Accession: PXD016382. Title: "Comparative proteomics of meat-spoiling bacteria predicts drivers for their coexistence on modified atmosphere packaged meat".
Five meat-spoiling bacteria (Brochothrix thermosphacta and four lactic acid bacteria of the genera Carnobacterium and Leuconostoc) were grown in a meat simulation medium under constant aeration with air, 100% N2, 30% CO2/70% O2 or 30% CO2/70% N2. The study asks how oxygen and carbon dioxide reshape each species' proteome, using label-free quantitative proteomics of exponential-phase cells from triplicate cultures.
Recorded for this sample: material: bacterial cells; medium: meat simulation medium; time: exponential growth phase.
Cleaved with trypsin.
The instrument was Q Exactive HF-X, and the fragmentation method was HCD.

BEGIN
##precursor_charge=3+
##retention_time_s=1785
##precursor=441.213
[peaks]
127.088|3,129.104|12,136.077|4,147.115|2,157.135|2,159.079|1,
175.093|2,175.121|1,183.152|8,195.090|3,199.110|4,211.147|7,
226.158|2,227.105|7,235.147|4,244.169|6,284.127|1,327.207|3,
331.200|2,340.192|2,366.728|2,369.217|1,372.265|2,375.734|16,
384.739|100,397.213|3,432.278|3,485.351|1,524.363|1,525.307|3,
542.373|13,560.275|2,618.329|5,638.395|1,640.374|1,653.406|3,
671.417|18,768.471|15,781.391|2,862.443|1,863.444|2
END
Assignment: AMDTNDIEKER (confidence 60%)
Observed mass: 1320.617 Da
Interpreted peaks: 175.093 [a2]; 175.121 [y1]; 560.275 [y9++]